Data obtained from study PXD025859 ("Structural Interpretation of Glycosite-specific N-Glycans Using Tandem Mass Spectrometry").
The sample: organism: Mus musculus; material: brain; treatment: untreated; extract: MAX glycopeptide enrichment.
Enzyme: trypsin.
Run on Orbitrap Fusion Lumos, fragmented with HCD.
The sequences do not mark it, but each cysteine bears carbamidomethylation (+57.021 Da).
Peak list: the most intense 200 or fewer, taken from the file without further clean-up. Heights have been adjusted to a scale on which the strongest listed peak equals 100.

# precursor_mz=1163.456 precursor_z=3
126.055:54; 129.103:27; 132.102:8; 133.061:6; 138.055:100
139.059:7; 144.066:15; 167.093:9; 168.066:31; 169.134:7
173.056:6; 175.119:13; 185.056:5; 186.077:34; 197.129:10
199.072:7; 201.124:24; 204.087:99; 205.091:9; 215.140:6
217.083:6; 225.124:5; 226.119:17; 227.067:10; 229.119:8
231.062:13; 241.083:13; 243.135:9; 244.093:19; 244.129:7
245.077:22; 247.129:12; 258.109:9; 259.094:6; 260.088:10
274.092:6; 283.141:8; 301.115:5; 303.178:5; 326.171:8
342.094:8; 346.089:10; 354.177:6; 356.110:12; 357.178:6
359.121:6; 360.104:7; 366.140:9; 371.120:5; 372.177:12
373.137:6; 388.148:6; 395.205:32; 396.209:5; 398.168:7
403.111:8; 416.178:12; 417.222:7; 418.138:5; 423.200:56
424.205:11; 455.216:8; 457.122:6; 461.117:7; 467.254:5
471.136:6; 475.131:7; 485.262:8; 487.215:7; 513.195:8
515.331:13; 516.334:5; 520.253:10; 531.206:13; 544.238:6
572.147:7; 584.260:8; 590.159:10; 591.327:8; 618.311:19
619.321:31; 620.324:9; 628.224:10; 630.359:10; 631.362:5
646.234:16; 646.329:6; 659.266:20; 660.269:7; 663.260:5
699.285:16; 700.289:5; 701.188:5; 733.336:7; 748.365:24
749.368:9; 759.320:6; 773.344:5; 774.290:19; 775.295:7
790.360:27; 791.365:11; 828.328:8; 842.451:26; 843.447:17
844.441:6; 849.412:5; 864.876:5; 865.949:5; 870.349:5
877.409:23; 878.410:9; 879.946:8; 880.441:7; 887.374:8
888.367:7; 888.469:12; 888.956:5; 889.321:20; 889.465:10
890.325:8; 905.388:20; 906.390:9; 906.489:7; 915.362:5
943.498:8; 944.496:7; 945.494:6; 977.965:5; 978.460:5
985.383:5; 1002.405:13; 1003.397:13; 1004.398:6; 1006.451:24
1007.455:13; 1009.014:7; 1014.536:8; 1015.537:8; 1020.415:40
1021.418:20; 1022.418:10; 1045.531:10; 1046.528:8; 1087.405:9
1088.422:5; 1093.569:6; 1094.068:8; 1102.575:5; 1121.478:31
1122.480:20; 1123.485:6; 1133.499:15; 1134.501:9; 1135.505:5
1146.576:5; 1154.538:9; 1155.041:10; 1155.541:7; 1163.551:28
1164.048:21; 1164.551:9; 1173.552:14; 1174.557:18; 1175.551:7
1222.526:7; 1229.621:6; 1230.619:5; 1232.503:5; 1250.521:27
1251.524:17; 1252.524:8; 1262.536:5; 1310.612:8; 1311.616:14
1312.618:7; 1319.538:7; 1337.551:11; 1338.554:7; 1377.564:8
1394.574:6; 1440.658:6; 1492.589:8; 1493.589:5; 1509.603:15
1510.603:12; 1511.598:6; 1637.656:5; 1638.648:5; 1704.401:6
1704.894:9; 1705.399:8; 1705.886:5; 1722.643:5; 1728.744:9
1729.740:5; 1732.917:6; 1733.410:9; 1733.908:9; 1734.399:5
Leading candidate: DLGHPVEEEDESGDQEDDDDEIDDGDKDQDI
Probability: 99%
Molecular formula: C137H202N36O71; Monoisotopic mass: 3487.3303 Da; Matched intensity: 40%; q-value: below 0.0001; Observed mass: 3487.346 Da
Ions assigned:
mz,ion
132.102,y_1
201.124,a_2
229.119,b_2
247.129,y_2
260.088,int(SGD)
301.115,int(GDQ)
326.171,int(PVE)
342.094,int(EDD-H2O)
346.089,int(DDD)
357.178,y_3-H2O
359.121,int(DQD)
360.104,int(EDD)
373.137,int(DQE)
388.148,int(SGDQ)
395.205,a_4
396.209,a_4 M+1
403.111,int(DDGD)
416.178,int(DGDK)
423.200,b_4
424.205,b_4 M+1
455.216,int(PVEE)
461.117,int(DDDD)
475.131,int(EDDD)
487.215,int(DKDQ)
520.253,b_5
584.260,int(PVEEE)
591.327,a_6
618.311,y_5
619.321,b_6
620.324,b_6 M+1
699.285,int(PVEEED)
700.289,int(PVEEED) M+1
733.336,y_6
748.365,b_7
749.368,b_7 M+1
790.360,y_7
791.365,y_7 M+1
849.412,a_8
877.409,b_8
878.410,b_8 M+1
887.374,y_8-H2O
905.388,y_8
906.390,y_8 M+1
978.460,a_9
1002.405,y_9-H2O
1006.451,b_9
1007.455,b_9 M+1
1020.415,y_9
1021.418,y_9 M+1
1022.418,y_9 M+2
1121.478,b_10
1122.480,b_10 M+1
1123.485,b_10 M+2
1133.499,y_10
1134.501,y_10 M+1
1135.505,y_10 M+2
1222.526,a_11
1232.503,b_11-H2O
1250.521,b_11
1251.524,b_11 M+1
1252.524,b_11 M+2
1262.536,y_11
1319.538,b_12-H2O
1337.551,b_12
1338.554,b_12 M+1
1377.564,y_12
1394.574,b_13
1492.589,y_13
1493.589,y_13 M+1
1509.603,b_14
1510.603,b_14 M+1
1511.598,b_14 M+2
1637.656,b_15
1638.648,b_15 M+1
1722.643,y_15
Looks chimeric with: EIELLCQEHGQENDDLVQR, 2+, precursor 1163.05. Ions: y_1 175.119, b_2 243.135, y_2 303.178, b_3 372.177, b_4 485.262, y_4 515.331, y_5 630.359, y_10 1173.552, y_11 1310.612